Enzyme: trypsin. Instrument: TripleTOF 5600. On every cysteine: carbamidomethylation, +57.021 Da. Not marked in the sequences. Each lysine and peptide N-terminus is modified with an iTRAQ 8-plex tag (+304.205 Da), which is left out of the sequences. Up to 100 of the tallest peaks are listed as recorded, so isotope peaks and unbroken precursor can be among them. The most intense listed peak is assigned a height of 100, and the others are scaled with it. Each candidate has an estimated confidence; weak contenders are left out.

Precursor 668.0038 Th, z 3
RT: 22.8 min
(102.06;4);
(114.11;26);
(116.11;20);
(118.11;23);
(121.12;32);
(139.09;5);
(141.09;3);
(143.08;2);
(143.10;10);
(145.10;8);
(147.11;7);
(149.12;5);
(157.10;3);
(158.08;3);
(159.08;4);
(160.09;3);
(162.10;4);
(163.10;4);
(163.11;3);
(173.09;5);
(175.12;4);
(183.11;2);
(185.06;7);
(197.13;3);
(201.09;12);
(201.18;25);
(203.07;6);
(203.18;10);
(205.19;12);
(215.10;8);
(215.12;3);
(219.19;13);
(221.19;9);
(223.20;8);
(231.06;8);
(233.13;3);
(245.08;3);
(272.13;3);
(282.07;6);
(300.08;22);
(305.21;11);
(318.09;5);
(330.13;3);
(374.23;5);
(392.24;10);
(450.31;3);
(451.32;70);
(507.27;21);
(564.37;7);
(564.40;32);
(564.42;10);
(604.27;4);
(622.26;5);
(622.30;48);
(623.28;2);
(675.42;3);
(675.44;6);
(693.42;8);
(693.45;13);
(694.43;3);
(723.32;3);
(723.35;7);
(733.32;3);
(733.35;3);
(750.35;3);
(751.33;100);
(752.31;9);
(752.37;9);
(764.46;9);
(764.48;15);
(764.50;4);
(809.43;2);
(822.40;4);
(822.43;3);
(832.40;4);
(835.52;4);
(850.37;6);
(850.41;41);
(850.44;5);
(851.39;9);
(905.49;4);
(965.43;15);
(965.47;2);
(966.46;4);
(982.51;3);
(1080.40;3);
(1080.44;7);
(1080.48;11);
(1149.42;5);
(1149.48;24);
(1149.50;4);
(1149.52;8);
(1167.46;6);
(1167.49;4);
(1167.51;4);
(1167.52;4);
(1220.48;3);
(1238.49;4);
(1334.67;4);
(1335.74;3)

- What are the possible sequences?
  SDDEVDDSAAELK, probability 0.99

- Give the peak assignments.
  imm. E 102.06, tag reporter 114.11, tag reporter 116.11, tag reporter 118.11, tag reporter 121.12, internal AA 143.08, internal SA 159.08, internal DS 203.07, internal VD 215.10, internal DD 231.06, internal DE 245.08, internal AAE 272.13, internal DDS-18 300.08, tag ion 305.21, internal DDS 318.09, internal VDD 330.13, y4-17(2+) 374.23, b1 392.24, y1 451.32, b2 507.27, y2 564.40, b3-18 604.27, b3 622.30, y3-18 675.44, y3 693.45, a4 723.35, b4-18 733.32, b4 751.33, y4 764.48, b5-18 832.40, y5 835.52, b5 850.41, b6 965.43, b7 1080.48, b8-18 1149.48, b8 1167.49